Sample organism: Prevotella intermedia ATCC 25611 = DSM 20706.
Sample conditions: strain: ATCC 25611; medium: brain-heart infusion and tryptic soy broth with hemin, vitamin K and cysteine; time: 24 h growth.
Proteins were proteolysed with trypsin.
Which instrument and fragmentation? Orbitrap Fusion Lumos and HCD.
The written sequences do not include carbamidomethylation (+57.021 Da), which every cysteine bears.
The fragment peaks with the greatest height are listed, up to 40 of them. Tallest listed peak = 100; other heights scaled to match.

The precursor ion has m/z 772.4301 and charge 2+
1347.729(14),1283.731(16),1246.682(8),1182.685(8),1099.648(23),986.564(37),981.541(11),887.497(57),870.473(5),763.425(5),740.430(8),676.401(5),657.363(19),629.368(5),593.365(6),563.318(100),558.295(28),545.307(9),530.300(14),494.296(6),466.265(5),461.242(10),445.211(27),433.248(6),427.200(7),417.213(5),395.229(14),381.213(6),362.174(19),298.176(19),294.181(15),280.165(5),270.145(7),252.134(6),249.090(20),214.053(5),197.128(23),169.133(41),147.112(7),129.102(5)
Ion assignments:
147.112,y_1 +K
294.181,y_2 +F
395.229,y_3 +T
466.265,y_4 +A
563.318,y_5 +P
676.401,y_6 +L
887.497,y_8 +NP
986.564,y_9 +V
1099.648,y_10 +L
1246.682,y_11 +M[Oxidation]
1347.729,y_12 +T
197.128,b_2 +PV
298.176,b_3 +T
445.211,b_4 +M[Oxidation]
558.295,b_5 +L
657.363,b_6 +V
981.541,b_9 +NPL
129.102,y_1-H2O
545.307,y_5-H2O
870.473,y_8-NH3
1182.685,y_11-CH4SO
1283.731,y_12-CH4SO
280.165,b_3-H2O
381.213,b_4-CH4SO
427.200,b_4-H2O
494.296,b_5-CH4SO
593.365,b_6-CH4SO
169.133,a_2
417.213,a_4
530.300,a_5
629.368,a_6
740.430,prec-CH4SO^2
763.425,prec-H2O^2
249.090,TM[Oxidation] internal
252.134,PAT-H2O internal
270.145,PAT internal
362.174,TM[Oxidation]L internal
461.242,VTM[Oxidation]L internal
Leading candidate: PVTM[Oxidation]LVNPLPATFK 0.98
Modifications: oxidation on M4; Calculated monoisotopic mass: 1542.8480 Da; Error: -1.5 ppm; Explained intensity: 98%; Bonds covered: 11 of 13; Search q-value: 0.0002; Residues whose order the peaks leave open: P1-V2, N7-P8